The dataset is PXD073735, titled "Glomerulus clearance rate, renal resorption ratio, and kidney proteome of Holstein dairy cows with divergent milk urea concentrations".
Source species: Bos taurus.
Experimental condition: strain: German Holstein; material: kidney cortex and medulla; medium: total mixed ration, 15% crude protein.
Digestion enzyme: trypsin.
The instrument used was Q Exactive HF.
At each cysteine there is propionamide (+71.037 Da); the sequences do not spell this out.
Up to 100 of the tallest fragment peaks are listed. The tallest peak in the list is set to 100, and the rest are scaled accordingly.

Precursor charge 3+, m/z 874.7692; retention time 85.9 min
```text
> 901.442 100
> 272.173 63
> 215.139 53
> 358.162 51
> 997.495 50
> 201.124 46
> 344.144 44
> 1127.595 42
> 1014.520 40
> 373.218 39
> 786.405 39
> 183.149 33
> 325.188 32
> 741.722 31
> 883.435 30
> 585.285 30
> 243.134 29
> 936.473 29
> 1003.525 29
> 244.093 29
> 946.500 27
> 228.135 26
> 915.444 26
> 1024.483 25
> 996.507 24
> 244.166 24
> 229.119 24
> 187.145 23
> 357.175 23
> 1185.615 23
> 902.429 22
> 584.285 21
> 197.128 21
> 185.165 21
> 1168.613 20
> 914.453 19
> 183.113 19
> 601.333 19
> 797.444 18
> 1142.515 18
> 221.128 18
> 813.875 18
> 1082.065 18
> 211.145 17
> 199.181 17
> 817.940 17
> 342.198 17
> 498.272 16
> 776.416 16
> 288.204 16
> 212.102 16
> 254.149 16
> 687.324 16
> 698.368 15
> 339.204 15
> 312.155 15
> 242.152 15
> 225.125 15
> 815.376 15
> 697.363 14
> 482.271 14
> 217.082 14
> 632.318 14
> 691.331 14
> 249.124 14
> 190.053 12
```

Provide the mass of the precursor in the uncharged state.
Taking the proton mass 1.00728 off the m/z and then multiplying by 3 gives 2621.286 Da.

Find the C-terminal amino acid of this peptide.
Arginine (R)

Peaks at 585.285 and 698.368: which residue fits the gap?
The gap equals 113.083 and corresponds to leucine or isoleucine (L/I), which has a residue mass of 113.084.

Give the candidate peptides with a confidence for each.
AGDDLLLVSTEAYM[+15.9949]LLDGQDLTPR
Confidence in the match: firm
Runners-up: -

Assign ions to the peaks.
901.442 → y8
272.173 → y2
997.495 → y9-NH3
344.144 → DDL internal
1127.595 → y10
1014.520 → y9
373.218 → y3
786.405 → y7
883.435 → y8-H2O
585.285 → b6
244.093 → b3
996.507 → y9-H2O
357.175 → QDL internal
1185.615 → b12
601.333 → y5
797.444 → b8
698.368 → b7